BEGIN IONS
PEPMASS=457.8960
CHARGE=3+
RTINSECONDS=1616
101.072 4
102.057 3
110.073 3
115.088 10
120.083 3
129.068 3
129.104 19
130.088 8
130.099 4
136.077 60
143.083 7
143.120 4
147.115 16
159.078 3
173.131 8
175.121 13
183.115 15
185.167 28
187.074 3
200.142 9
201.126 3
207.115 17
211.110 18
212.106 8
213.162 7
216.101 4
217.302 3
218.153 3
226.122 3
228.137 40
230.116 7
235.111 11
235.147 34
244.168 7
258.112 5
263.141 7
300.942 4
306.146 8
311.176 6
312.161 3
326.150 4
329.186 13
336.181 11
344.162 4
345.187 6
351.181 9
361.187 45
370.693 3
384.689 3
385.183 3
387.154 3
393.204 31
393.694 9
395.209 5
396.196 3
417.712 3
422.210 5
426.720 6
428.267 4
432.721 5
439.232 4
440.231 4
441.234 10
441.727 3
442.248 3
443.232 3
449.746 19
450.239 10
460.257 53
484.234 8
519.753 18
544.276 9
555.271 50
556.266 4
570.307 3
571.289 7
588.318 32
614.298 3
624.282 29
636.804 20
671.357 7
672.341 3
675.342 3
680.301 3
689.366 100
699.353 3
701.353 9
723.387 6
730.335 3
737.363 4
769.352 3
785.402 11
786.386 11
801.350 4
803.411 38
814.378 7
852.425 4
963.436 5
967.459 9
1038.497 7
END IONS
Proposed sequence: VYAADEQRYEK
Estimated probability: 0.99
PTMs: none; Elemental formula: C60H90N16O21; Calculated mass: 1370.6466 Da; Precursor mass error: +14.2 ppm; Cleavages seen: 7 of 10; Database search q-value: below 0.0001; Order taken from the database: Q7-E10
What each peak is: {"immonium Y": 136.077, "y9²⁺": 555.271, "a2": 235.147, "y10²⁺": 636.804, "y1-H2O": 129.104, "y3-H2O²⁺": 211.110, "y8²⁺": 519.753, "y1": 147.115, "y7": 967.459, "y1-NH3": 130.088, "internal-YAA": 306.146, "y7²⁺": 484.234, "y8": 1038.497, "b2": 263.141, "y6²⁺": 426.720, "y5": 723.387, "internal-AAD": 258.112, "y6": 852.425, "immonium Q": 101.072, "internal-AADE": 387.154, "y6-H2O²⁺": 417.712, "immonium E": 102.057}

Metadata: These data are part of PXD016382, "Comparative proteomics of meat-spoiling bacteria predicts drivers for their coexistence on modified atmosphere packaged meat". Digestion enzyme: trypsin. Data were collected with HCD fragmentation on Q Exactive HF-X.